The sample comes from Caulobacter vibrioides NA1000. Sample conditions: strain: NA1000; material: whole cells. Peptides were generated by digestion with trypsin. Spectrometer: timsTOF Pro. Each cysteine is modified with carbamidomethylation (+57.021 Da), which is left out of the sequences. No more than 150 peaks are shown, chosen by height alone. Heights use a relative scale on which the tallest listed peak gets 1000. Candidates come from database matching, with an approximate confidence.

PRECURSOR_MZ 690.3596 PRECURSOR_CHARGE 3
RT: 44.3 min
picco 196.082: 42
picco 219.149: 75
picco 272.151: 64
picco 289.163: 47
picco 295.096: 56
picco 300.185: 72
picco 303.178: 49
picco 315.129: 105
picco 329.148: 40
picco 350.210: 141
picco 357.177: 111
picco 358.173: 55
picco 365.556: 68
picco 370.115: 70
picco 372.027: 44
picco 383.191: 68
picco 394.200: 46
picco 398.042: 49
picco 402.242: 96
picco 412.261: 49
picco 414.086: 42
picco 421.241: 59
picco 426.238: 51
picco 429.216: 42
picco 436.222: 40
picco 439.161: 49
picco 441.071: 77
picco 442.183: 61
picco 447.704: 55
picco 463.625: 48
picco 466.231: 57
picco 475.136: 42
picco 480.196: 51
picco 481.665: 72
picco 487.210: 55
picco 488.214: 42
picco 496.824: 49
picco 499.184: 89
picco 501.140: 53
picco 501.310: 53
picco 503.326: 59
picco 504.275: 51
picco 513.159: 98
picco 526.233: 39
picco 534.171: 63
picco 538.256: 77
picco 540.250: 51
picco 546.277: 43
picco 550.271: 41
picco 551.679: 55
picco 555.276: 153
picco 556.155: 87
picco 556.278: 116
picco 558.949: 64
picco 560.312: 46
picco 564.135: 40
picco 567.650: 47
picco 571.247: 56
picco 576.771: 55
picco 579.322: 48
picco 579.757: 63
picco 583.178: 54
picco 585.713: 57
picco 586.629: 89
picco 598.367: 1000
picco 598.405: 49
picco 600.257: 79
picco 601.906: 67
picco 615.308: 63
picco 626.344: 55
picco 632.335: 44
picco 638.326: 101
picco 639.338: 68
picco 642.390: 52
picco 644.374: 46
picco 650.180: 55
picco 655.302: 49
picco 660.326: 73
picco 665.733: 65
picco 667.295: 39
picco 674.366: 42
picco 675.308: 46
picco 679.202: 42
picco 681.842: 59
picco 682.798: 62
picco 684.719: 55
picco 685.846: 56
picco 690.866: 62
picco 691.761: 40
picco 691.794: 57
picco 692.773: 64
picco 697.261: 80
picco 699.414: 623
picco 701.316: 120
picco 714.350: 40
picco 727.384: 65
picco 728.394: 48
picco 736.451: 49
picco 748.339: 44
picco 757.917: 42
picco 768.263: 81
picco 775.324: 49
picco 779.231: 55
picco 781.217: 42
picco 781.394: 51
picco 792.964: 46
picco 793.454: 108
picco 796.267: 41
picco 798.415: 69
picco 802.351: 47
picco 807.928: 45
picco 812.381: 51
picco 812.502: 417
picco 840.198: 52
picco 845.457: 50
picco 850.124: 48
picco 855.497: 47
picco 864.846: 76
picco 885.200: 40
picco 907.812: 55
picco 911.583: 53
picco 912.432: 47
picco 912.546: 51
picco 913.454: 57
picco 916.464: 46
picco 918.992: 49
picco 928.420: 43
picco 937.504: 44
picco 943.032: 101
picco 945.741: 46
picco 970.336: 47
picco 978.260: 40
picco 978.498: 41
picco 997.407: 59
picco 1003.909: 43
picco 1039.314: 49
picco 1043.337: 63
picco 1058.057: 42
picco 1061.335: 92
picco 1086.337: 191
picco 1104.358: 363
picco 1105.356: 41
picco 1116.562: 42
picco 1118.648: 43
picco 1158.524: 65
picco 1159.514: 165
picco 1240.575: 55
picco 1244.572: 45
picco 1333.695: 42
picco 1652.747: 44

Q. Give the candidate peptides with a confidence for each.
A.
#1 LNEAQGLADMDVLTPVLNR (99%)

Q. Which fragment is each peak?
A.
289.163: y2
315.129: internal NEA
329.148: internal EAQ
350.210: y6^2
357.177: b3
402.242: y3
501.310: y4
538.256: b5-H2O
579.322: y10^2
598.367: y5
699.414: y6
812.502: y7
911.583: y8
912.432: b9
978.498: y18^2
1158.524: b11

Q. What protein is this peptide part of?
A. diguanylate cyclase (dgcA, A0A0H3CCZ8), residues 76 to 94.

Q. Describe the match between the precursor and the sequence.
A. The m/z calculates to 690.3614, so the error is -2.6 ppm.

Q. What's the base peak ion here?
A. Peak at m/z 598.367, assigned y5: the last 5 residues (PVLNR), charge 1+.

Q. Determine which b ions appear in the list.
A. b3, b9 and b11.